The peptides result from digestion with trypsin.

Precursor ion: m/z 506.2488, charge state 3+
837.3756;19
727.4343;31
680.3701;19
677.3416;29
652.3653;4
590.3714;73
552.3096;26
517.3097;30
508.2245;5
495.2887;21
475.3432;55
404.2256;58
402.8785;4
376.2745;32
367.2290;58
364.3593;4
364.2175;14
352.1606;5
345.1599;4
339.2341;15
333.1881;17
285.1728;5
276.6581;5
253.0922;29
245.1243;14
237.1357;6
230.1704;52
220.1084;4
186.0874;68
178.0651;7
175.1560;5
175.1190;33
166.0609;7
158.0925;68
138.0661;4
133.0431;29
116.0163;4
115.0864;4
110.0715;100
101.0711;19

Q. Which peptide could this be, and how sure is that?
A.
* [TMT6plex]-HQGQC[Carbamidomethyl]C[Carbamidomethyl]IAASR (near certain, 99%)

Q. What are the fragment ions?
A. 175.1190 -> y1, 333.1881 -> y3, 404.2256 -> y4, 517.3097 -> y5, 677.3416 -> y6, 837.3756 -> y7, 367.2290 -> b1, 495.2887 -> b2, 552.3096 -> b3, 276.6581 -> b3^2, 680.3701 -> b4, 158.0925 -> y1-17, 245.1243 -> y2-17, 339.2341 -> a1, 186.0874 -> int QG, 345.1599 -> int C[Carbamidomethyl]IA, 101.0711 -> immonium Q, 110.0715 -> immonium H, 133.0431 -> immonium C(cam), 230.1704 -> cleaved tag

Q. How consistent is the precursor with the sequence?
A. Against the calculated m/z of 506.2485, the error is +0.5 ppm.

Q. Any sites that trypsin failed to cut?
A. The peptide contains none.

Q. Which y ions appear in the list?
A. y1, y3, y4, y5, y6 and y7.

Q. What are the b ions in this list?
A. b1, b2, b3 and b4.